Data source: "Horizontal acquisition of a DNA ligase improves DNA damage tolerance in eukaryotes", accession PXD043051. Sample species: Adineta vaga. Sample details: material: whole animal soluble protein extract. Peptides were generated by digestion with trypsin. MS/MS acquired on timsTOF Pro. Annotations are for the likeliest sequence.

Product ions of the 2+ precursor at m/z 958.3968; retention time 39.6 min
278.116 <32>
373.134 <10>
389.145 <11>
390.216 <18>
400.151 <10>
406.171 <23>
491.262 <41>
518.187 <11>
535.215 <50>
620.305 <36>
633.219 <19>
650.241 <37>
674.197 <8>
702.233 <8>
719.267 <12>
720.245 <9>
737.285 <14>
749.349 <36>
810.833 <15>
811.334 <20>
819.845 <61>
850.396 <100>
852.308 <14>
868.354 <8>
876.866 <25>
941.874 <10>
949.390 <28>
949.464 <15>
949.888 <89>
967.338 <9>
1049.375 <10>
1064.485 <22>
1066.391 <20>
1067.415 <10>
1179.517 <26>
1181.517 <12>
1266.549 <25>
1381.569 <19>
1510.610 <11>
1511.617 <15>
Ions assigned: y3 +GWK (390.216), y4 +T (491.262), y5 +E (620.305), y6 +E (749.349), y7 +T (850.396), y8 +V (949.464), y9 +D (1064.485), y10 +D (1179.517), y11 +S (1266.549), y12 +D (1381.569), y13 +E (1510.610), y14^2 +Q (819.845), y15^2 +N (876.866), b2 +YN (278.116), b3 +Q (406.171), b4 +E (535.215), b5 +D (650.241), b6 +S (737.285), b7 +D (852.308), b8 +D (967.338), b9 +V (1066.391), y14-H2O^2 (810.833), y14-NH3^2 (811.334), y15-NH3^2 (868.354), b3-NH3 (389.145), b4-NH3 (518.187), b5-NH3 (633.219), b6-H2O (719.267), b6-NH3 (720.245), b9-NH3 (1049.375), parent-H2O^2 (949.390), parent-NH3^2 (949.888), QED internal (373.134), y13+i (1511.617)
Shortlist:
1) YNQEDSDDVTEETGWK	99%
Modified residues: none | Chemical formula: C80H114N20O35 | Precursor mass error: +1.8 ppm | Share of listed intensity explained: 94% | Cleavages seen: 13 of 15 | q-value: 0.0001 | Order not fixed by the main ion series: G14-K16